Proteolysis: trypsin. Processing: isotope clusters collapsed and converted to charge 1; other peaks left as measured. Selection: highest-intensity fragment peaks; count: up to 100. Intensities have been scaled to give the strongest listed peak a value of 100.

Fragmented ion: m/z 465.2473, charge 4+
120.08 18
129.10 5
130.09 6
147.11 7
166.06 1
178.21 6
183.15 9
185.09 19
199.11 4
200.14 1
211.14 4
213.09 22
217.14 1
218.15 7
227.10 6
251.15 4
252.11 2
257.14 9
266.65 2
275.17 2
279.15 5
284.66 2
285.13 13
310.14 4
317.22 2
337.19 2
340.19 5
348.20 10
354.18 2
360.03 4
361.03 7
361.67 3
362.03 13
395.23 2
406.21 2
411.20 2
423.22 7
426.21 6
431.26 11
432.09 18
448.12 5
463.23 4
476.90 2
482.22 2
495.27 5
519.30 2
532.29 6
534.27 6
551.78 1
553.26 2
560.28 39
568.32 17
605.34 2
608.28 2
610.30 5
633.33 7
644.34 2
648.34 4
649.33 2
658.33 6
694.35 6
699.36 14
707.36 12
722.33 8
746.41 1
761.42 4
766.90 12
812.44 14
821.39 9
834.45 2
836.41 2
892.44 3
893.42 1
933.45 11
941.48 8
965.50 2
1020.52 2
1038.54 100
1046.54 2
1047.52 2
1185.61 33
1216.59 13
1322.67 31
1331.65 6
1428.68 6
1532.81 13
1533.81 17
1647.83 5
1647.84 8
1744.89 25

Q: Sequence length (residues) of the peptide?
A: Peptide length = 16 residues.

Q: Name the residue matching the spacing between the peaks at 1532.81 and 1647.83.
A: The gap comes to 115.02. The residue that fits is aspartate (D), residue mass 115.03.

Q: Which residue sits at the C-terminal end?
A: Lysine, i.e. K.

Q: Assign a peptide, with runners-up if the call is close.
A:
  IPDPIHFPEIMHNVAK | 0.99

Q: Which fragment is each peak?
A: y1 = 147.11 | y2 = 218.15 | y3 = 317.22 | y4 = 431.26 | y5 = 568.32 | y5++ = 284.66 | y6 = 699.36 | y7 = 812.44 | y8 = 941.48 | y9 = 1038.54 | y10 = 1185.61 | y11 = 1322.67 | y13 = 1532.81 | y13++ = 766.90 | y14 = 1647.83 | y15 = 1744.89 | b2 = 211.14 | b4 = 423.22 | b6++ = 337.19 | b9 = 1046.54 | y1-H2O = 129.10 | y1-NH3 = 130.09 | y2-H2O = 200.14 | y9-H2O = 1020.52 | a2 = 183.15 | a4 = 395.23 | internal PD-CO = 185.09 | internal PE-CO = 199.11 | internal PD = 213.09 | internal PE = 227.10 | internal IH = 251.15 | internal HN = 252.11 | internal HF-CO = 257.14 | internal HF = 285.13 | internal PDP = 310.14 | internal PEI = 340.19 | internal PIH = 348.20 | internal DPIH = 463.23 | internal MHNV = 482.22 | internal PIHF = 495.27 | internal PDPIH = 560.28 | internal PEIMH = 608.28 | internal PDPIHF = 707.36 | internal PEIMHN = 722.33 | immonium F = 120.08 | y13 iso1 = 1533.81

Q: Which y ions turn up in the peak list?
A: y1, y2, y3, y4, y5, y6, y7, y8, y9, y10, y11, y13, y14 and y15.

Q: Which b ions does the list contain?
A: b2, b4, b6 and b9.